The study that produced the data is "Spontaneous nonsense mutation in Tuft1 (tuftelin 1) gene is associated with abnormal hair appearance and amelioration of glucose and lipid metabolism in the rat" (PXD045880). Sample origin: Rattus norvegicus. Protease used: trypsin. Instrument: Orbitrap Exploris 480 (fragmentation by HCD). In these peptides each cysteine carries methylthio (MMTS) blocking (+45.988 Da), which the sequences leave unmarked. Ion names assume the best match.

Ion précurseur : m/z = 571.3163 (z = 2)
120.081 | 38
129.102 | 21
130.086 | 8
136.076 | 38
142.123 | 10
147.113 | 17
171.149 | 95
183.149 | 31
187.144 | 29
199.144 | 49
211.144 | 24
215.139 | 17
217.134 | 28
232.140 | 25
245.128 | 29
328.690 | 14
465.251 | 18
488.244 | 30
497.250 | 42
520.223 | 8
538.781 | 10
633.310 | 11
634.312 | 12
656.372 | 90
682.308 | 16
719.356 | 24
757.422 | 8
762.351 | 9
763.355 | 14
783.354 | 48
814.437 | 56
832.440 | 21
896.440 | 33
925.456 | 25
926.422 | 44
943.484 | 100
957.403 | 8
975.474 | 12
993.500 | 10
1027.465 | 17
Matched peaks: 232.140 (y2), 656.372 (y6), 328.690 (y6++), 757.422 (y7), 814.437 (y8), 943.484 (y9), 199.144 (b2), 171.149 (a2), 183.149 (internal-PL-CO), 211.144 (internal-PL)
Plausible peptides:
1. VVEGTPLVDGR [99%]
Modifications: none
Error: +3.6 ppm
Bonds covered: 5 of 10
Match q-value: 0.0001
Protein: Delta(14)-sterol reductase LBR (Lbr, O08984)
Protein positions: 285-295
Protein's organism: Rattus norvegicus
Stretches of unproven order: P6-D9, G10-R11